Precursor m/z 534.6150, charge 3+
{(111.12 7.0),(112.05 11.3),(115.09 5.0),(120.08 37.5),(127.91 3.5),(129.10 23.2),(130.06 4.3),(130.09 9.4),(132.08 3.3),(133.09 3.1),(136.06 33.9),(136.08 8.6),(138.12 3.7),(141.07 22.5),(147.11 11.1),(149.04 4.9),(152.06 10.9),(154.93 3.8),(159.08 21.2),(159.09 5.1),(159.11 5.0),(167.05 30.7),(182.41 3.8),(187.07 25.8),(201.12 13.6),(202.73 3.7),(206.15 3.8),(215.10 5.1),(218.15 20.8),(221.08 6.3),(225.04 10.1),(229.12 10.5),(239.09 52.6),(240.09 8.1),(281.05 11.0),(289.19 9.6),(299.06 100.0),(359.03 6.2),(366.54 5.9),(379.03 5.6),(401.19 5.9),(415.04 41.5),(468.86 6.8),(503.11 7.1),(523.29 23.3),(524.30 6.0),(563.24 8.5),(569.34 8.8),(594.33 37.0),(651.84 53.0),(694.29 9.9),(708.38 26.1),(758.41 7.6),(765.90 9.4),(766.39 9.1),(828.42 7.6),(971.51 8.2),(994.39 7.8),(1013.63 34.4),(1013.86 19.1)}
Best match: ADLDAAWTRLEAAAK
Match confidence: confident
Runners-up: -
Mods: none
Elemental formula: C70H112N20O23
Theoretical neutral mass: 1600.8209 Da
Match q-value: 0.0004
Protein: Glucose-6-phosphate isomerase (pgi, B8GY92)
Organism: Caulobacter vibrioides
Measured neutral mass: 1600.823 Da
Residues whose order the peaks leave open: W7-A12
Peak annotations: 129.10 [y1-H2O+], 130.09 [y1-NH3+], 147.11 [y1+], 159.08 [a2+], 159.09 [Imm-W], 187.07 [b2+], 201.12 [y2-NH3+], 218.15 [y2+], 289.19 [y3+], 523.29 [y9++], 594.33 [y11++], 651.84 [y12++], 708.38 [y13++], 765.90 [y14++]

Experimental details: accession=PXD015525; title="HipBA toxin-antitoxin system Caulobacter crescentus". The origin of the sample is Caulobacter vibrioides NA1000. Sample conditions: strain: NA1000; material: cells; genotype: wild type; time: exponential phase; medium: PYE; extract: SCX fraction, IMAC phosphopeptide enrichment. The sample was digested using trypsin. Setup: Q Exactive, HCD.